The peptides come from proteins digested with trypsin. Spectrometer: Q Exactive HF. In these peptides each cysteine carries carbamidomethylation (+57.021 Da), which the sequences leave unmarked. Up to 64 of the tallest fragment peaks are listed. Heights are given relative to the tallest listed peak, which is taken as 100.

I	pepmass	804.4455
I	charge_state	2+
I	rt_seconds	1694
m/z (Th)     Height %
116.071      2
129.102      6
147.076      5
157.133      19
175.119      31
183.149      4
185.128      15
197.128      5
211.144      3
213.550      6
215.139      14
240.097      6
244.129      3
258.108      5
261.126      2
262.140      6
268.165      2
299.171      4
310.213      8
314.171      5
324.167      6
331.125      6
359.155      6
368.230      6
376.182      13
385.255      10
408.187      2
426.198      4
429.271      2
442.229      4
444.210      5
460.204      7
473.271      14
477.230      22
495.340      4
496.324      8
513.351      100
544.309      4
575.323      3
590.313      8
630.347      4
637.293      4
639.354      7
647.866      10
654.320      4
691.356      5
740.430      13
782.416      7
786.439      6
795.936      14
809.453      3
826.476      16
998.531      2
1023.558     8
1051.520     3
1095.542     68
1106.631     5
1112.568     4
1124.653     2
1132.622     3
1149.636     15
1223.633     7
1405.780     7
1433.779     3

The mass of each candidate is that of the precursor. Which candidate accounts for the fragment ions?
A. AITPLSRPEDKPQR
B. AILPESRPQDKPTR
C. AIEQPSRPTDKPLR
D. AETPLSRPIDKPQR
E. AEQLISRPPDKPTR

The answer is C.

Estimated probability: 99%
Marked peaks: y(1) (175.119), y(3) (385.255), y(4) (513.351), y(7) (826.476), y(11)++ (647.866), b(2) (185.128), b(3) (314.171), b(4) (442.229), b(7) (782.416), b(10) (1095.542), b(11) (1223.633), b(13) (1433.779), y(3)-NH3 (368.230), y(4)-H2O (495.340), y(4)-NH3 (496.324), y(7)-NH3 (809.453), y(10)-NH3 (1149.636), y(10)-NH3++ (575.323), y(11)-NH3++ (639.354), a(2) (157.133), a(13) (1405.780), p-NH3++ (795.936), int(PL-CO) (183.149), int(PL) (211.144), int(EQ-H2O) (240.097), int(DK) (244.129), int(EQ) (258.108), int(PSRPTD) (654.320)